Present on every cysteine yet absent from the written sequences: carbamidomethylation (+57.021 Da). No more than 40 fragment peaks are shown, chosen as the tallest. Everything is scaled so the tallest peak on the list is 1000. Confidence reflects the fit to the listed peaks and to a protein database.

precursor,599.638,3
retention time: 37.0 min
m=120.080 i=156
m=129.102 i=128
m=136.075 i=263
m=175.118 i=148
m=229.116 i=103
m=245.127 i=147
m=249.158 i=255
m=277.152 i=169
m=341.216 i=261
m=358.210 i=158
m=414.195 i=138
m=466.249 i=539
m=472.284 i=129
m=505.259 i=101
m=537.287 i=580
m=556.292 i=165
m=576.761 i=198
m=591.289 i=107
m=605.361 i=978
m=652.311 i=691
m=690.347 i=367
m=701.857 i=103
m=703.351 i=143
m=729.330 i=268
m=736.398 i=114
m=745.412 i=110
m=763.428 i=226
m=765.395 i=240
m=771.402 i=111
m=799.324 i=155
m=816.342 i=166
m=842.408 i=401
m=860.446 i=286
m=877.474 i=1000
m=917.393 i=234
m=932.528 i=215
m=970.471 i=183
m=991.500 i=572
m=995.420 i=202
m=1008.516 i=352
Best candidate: IYVEGQVMNGTPFITK - strong
Modifications: none
Molecular formula: C82H129N19O24S
Calculated mass: 1795.9179 Da
Matched intensity: 55%
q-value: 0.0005
From protein: phosphoglycerate dehydrogenase (A6XGS4)
Observed mass: 1795.892 Da
Fragment matches: 877.474 (y8), 605.361 (y5), 991.500 (y9-NH3), 842.408 (y15^2), 690.347 (b6), 1008.516 (y9), 860.446 (y8-NH3), 136.075 (imm Y), 249.158 (a2), 763.428 (y7), 277.152 (b2), 358.210 (b3-H2O), 120.080 (imm F), 245.127 (internal-PF), 414.195 (internal-VEGQ), 129.102 (y1-H2O), 771.402 (b7-H2O), 745.412 (y7-H2O), 229.116 (internal-VE), 505.259 (b4)

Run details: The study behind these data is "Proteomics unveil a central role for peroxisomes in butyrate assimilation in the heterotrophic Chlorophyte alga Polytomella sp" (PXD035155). Sample source (organism): Polytomella sp. SAG 198.80. Sample details: strain: SAG 198.80; material: cells; medium: HAP medium with acetate (1 gC/L); time: exponential growth phase. The peptides result from digestion with trypsin. The experiment used Q Exactive HF as its mass spectrometer.